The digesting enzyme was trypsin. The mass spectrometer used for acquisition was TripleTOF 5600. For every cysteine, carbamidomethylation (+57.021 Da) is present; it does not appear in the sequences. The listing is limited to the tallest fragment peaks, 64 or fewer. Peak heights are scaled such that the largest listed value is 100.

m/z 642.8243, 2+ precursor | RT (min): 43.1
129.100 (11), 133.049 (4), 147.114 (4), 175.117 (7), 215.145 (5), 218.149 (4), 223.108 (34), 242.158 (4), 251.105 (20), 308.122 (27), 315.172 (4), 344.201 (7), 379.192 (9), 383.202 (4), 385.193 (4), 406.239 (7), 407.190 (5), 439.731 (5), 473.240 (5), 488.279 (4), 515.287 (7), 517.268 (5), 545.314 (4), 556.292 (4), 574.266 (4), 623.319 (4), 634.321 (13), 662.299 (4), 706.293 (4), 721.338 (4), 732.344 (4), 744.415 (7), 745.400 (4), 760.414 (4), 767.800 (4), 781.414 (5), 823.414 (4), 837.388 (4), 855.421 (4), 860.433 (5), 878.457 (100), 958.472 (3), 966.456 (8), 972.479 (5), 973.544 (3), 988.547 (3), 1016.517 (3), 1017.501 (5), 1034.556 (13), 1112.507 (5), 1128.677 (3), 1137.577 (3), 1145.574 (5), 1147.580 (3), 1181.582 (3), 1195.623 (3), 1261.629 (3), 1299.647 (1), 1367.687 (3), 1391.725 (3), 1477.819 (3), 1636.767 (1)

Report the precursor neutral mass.
Neutral mass: 1283.634 Da; formula: (m/z − 1.00728) × 2.

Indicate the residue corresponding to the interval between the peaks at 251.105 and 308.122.
The difference is 57.017, which corresponds to glycine (G), residue mass 57.021.

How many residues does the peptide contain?
The peptide is 12 residues long.

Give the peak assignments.
129.100 is y(1)-18; 147.114 is y(1); 218.149 is y(2); 223.108 is a(2); 251.105 is b(2); 308.122 is b(3); 407.190 is b(4); 439.731 is y(8)^2; 473.240 is int PFVE; 517.268 is y(5)-18; 634.321 is p-17^2; 781.414 is y(7); 860.433 is y(8)-18; 878.457 is y(8); 1016.517 is y(10)-18; 1017.501 is y(10)-17; 1034.556 is y(10)

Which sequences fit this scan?
SYGVPFVETSAK
Posterior probability: 0.99

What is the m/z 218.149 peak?
You are looking at y(2) at m/z 218.149, which corresponds to the last 2 residues (AK), charge 1+.

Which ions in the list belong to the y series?
y1, y2, y7, y8 and y10.

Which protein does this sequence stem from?
small monomeric GTPase (A0A8C1XV89), residues 157 to 168; it is shared, with other genes numbering 5.